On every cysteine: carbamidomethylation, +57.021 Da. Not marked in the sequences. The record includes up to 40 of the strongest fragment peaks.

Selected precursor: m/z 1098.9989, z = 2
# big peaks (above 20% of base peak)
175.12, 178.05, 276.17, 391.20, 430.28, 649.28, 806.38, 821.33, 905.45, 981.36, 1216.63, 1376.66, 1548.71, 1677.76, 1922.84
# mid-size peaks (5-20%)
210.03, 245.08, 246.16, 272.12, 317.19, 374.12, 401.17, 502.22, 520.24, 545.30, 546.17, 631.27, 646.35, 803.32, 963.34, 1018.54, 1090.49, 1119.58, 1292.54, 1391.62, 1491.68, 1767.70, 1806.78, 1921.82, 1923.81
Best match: FKDEEGDCPTLVCTDLAAR
Certainty: 99%
Alternative assignments: none close
Elemental formula: C91H145N25O34S2; Theoretical neutral mass: 2195.9827 Da; Mass error: +0.2 ppm; Share of listed intensity explained: 89%; Backbone bonds with an ion: 17 of 18; Precursor neutral mass: 2195.983 Da; Residues whose order the peaks leave open: F1-K2
Marked peaks:
y1: 175.12
internal DE: 245.08
y2: 246.16
b2: 276.17
y3: 317.19
internal DEE: 374.12
b3: 391.20
y4: 430.28
b4-H2O: 502.22
b4: 520.24
y5: 545.30
b5-H2O: 631.27
y6: 646.35
b5: 649.28
b7-H2O: 803.32
y7: 806.38
b7: 821.33
y8: 905.45
b8-H2O: 963.34
b8: 981.36
y9: 1018.54
parent-NH3 2+: 1090.49
y10: 1119.58
y11: 1216.63
b11: 1292.54
y12: 1376.66
b12: 1391.62
y13: 1491.68
y14: 1548.71
y15: 1677.76
b15: 1767.70
y16: 1806.78
y17: 1921.82
y17 isotope: 1922.84
y17 2nd isotope: 1923.81

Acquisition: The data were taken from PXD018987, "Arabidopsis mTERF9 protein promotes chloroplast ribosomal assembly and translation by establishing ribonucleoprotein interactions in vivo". The biological material was derived from Arabidopsis thaliana. MS/MS acquired on Q Exactive.